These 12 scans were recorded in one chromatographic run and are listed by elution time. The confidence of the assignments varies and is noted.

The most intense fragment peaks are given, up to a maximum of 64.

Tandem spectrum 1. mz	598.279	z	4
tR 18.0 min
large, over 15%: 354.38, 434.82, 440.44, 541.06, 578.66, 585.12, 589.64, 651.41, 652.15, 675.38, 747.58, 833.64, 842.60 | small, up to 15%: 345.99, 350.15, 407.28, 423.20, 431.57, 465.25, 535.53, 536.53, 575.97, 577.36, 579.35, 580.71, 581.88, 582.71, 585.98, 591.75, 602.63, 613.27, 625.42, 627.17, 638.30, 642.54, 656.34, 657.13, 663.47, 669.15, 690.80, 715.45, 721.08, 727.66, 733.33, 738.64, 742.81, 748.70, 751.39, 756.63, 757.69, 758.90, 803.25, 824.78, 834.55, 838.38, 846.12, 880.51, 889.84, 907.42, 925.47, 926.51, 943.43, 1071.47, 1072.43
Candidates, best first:
* ETHGSTSSSSKPPLDGN[Deamidated]NKGSSSK, leaning
* ETHGSTSSSSKPPLDGNN[Deamidated]KGSSSK, doubtful
Protein's organism: Arabidopsis thaliana; Measured neutral mass: 2389.087 Da
Annotated peaks, assuming the first:
mz,ion
350.15,b3-H2O
354.38,y7 2+
434.82,y13 3+
440.44,y9 2+
465.25,y5
535.53,y16 3+
613.27,b6
642.54,b13 2+ or y13-H2O 2+
651.41,y13 2+
675.38,y21 3+
715.45,y14 2+
747.58,b15-H2O 2+
756.63,b15 2+
758.90,y15 2+
833.64,b17-H2O 2+
842.60,b17 2+
943.43,b10-H2O
1071.47,b11-H2O or y22-H2O 2+

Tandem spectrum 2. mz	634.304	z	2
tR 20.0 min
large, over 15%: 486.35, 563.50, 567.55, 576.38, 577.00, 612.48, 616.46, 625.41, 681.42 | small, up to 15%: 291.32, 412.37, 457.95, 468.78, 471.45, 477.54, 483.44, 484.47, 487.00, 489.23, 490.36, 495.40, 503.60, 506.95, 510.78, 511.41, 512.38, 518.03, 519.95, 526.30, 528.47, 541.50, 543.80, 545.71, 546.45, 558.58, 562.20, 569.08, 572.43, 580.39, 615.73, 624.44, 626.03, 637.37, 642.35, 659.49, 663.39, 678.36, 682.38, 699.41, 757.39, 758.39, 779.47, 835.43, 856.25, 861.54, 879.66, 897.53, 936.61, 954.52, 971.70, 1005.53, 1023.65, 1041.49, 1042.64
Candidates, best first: no reliable match
Measured neutral mass: 1266.593 Da

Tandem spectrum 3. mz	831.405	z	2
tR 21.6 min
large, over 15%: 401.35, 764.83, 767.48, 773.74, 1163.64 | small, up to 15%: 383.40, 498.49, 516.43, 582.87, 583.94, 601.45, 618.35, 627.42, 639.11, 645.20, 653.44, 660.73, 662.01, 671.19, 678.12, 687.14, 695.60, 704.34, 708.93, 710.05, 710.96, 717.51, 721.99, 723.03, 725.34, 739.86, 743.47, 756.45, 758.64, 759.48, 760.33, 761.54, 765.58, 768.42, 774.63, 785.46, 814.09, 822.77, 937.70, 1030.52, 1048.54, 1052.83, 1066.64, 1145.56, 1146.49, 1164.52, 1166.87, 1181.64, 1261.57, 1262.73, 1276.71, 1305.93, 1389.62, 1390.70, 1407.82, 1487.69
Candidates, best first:
* LKSS[Phospho]NNRHEDLLR, leaning
* LKS[Phospho]SNNRHEDLLR, doubtful
Measured neutral mass: 1660.795 Da
Annotated peaks, assuming the first:
mz,ion
401.35,y3
516.43,y4
583.94,y9 2+
618.35,y10-H3PO4 2+
627.42,y5-H2O
662.01,y11-H3PO4 2+
695.60,b12-H3PO4 2+
710.96,y11 2+
765.58,y6-NH3
822.77,p-H2O 2+
1048.54,b9-H3PO4
1146.49,b9
1163.64,b10-H3PO4
1164.52,b10-H3PO4 13C
1261.57,b10
1262.73,b10 13C
1276.71,b11-H3PO4
1389.62,b12-H3PO4
1390.70,b12-H3PO4 13C

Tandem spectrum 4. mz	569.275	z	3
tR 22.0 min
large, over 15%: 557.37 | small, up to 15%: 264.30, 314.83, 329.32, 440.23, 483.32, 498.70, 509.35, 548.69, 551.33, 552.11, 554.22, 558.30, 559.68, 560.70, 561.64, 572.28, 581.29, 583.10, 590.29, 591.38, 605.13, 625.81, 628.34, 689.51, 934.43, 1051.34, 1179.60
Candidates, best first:
* DTM[Oxidation]VKPDSSTTPTPGR, leaning
Measured neutral mass: 1704.803 Da
Annotated peaks:
mz,ion
264.30,y5 2+
329.32,y3
509.35,y5-H2O
581.29,b11-H2O 2+
590.29,b11 2+
628.34,y6
1179.60,b11

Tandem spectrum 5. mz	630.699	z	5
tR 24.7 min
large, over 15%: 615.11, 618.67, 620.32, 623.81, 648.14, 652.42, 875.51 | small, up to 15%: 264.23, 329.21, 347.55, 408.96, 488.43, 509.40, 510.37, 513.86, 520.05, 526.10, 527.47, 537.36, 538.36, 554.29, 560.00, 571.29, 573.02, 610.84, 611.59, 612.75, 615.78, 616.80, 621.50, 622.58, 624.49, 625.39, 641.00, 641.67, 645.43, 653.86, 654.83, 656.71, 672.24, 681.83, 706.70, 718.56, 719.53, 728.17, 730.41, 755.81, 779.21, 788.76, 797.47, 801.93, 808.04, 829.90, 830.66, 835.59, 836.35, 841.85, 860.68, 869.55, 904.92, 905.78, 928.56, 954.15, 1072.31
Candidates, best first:
* HRKS[Phospho]QVQESVSNDTMVKPDSSTTPTPGR, doubtful
* HRKSQVQES[Phospho]VSNDTMVKPDSSTTPTPGR, doubtful
* HRKSQVQESVS[Phospho]NDTMVKPDSSTTPTPGR, doubtful
Measured neutral mass: 3148.459 Da
Annotated peaks, assuming the first:
mz,ion
509.40,y5-H2O
527.47,y5
537.36,b8 2+
571.29,b4-H2O
681.83,b12-H3PO4 2+
718.56,b6-H3PO4
788.76,b13 2+
841.85,b22 3+
875.51,b23 3+
954.15,b16 2+

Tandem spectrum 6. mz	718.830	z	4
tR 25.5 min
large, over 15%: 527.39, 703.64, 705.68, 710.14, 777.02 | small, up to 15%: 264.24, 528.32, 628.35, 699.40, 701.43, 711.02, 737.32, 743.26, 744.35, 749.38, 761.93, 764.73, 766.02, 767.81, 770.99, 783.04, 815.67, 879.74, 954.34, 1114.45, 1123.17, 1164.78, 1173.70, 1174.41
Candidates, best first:
* KS[Phospho]QVQESVSNDTM[Oxidation]VKPDSSTTPTPGR, doubtful
* KSQVQES[Phospho]VSNDTM[Oxidation]VKPDSSTTPTPGR, doubtful
* KSQVQESVS[Phospho]NDTM[Oxidation]VKPDSSTTPTPGR, doubtful
* KSQVQESVSNDTM[Oxidation]VKPDS[Phospho]STTPTPGR, doubtful
Measured neutral mass: 2871.291 Da
Annotated peaks, assuming the first:
mz,ion
527.39,y5
528.32,y5 13C
628.35,y6
777.02,b21-H2O 3+ or b21-NH3 3+
783.04,b21 3+
879.74,b15 2+
1123.17,b20 2+
1164.78,b21-H2O 2+

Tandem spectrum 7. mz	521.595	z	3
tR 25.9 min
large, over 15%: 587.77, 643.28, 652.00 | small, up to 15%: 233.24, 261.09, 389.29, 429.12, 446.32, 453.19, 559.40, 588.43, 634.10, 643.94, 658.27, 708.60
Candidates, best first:
* FLQGPDTDKN[Deamidated]EVAK, leaning
Measured neutral mass: 1561.763 Da
Annotated peaks:
mz,ion
233.24,a2
261.09,b2
389.29,b3
453.19,y8 2+
587.77,y11 2+
652.00,y12 2+
658.27,b6
708.60,y13 2+

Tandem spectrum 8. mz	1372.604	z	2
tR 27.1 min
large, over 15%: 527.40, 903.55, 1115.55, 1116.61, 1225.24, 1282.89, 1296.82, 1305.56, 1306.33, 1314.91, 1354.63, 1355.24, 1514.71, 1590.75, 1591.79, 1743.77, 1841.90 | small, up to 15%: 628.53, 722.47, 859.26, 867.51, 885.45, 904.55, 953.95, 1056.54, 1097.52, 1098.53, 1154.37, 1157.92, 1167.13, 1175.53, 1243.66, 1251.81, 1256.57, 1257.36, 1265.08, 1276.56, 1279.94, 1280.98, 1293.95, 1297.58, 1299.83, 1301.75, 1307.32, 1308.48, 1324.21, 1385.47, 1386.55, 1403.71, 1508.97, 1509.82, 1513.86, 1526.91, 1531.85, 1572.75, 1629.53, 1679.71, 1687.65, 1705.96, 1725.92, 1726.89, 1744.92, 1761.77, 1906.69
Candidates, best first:
* S[Phospho]QVQESVSNDTM[Oxidation]VKPDSSTTPTPGR, leaning
* SQVQES[Phospho]VSNDTM[Oxidation]VKPDSSTTPTPGR, doubtful
Protein's organism: Arabidopsis thaliana; Measured neutral mass: 2743.193 Da
Annotated peaks, assuming the first:
mz,ion
527.40,y5
628.53,y6
722.47,b6-NH3
885.45,y9-H2O
903.55,y9
904.55,y9 13C
953.95,y18 2+
1056.54,b10-H3PO4
1097.52,y11-H2O
1115.55,y11
1116.61,y11 13C
1154.37,b10
1175.53,y22 2+
1225.24,y23 2+
1243.66,y12
1257.36,b23 2+
1385.47,b12-NH3
1403.71,b13-H3PO4
1531.85,b14-H3PO4
1572.75,y15-H2O
1590.75,y15
1591.79,y15 13C
1705.96,y16
1726.89,b15
1743.77,b16-H3PO4
1744.92,b16-H3PO4 13C
1841.90,b16

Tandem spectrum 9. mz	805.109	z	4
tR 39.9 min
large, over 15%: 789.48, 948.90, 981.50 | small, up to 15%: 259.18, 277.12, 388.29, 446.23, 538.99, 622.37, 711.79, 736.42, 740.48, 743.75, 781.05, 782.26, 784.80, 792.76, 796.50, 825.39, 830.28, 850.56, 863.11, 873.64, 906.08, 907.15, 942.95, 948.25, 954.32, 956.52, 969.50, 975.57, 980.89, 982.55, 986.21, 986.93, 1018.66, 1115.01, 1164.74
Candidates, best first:
* M[Oxidation]EPEELMLSTEVIGQRDS[Phospho]WDLSDRER, leaning
* M[Oxidation]EPEELMLSTEVIGQRDSWDLS[Phospho]DRER, doubtful
* MEPEELM[Oxidation]LSTEVIGQRDS[Phospho]WDLSDRER, doubtful
Measured neutral mass: 3216.407 Da
Annotated peaks, assuming the first:
mz,ion
781.05,p-H3PO4 4+
825.39,y20 3+
850.56,y13 2+
863.11,y21 3+
906.08,y22 3+
907.15,y14 2+
948.90,y23 3+
981.50,y24 3+

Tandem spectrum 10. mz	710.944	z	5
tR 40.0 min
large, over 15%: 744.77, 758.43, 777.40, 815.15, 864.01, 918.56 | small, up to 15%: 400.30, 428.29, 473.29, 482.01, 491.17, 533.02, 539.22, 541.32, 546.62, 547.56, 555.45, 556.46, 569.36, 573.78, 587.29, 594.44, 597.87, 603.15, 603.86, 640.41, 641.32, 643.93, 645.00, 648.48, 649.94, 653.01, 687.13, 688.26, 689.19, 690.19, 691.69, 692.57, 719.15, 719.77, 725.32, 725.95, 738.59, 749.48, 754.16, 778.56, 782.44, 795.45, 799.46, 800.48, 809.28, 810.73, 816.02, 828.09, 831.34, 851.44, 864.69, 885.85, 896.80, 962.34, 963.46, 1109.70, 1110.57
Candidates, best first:
* DQKGELQYFIGVQLDGS[Phospho]DHVEPLQNRLSER, doubtful
* DQKGELQYFIGVQLDGSDHVEPLQNRLS[Phospho]ER, doubtful
Measured neutral mass: 3549.684 Da
Annotated peaks, assuming the first:
mz,ion
555.45,b9 2+
640.41,b11 2+
649.94,y17-H3PO4 3+
744.77,y20-H3PO4 3+ or b13-H2O 2+
758.43,y19 3+
777.40,y20 3+
799.46,b7
800.48,b7 13C
815.15,y21 3+
864.01,y22 3+
918.56,y23 3+
962.34,b8
963.46,b8 13C
1109.70,b9
1110.57,b9 13C

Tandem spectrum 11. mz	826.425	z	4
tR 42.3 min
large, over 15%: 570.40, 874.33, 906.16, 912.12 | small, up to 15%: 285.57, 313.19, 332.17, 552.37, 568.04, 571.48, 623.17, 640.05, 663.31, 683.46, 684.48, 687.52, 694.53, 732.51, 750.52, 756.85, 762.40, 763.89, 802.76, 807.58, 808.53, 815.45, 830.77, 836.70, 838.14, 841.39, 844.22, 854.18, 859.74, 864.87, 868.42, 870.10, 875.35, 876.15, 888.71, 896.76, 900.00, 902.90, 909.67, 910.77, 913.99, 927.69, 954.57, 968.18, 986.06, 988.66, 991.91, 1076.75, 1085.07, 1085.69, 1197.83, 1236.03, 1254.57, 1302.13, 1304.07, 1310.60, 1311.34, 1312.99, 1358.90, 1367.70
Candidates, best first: no reliable match
Measured neutral mass: 3301.671 Da

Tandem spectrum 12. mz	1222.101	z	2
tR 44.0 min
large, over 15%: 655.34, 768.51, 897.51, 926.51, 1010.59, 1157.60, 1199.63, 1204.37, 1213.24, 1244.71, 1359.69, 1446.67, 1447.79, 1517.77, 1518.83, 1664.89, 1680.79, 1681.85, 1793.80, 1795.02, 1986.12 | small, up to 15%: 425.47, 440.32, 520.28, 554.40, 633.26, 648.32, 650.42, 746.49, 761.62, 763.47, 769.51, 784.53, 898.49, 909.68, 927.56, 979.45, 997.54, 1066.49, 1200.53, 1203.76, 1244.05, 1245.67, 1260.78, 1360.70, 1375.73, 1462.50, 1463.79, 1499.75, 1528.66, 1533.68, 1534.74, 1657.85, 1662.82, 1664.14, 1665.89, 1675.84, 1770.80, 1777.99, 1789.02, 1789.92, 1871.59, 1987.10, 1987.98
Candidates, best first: no reliable match
Measured neutral mass: 2442.187 Da

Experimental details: Species: Arabidopsis thaliana. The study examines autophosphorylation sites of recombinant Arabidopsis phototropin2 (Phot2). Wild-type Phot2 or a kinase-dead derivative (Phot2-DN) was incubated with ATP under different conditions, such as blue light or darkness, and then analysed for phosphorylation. Conditions of this sample: material: recombinant phototropin2 protein; genotype: wild type Phot2. The proteins had been digested by trypsin. For these measurements the instrument was LTQ Orbitrap and fragmentation was done by CID. Fragments were measured at unit resolution, so match them within 0.5 m/z.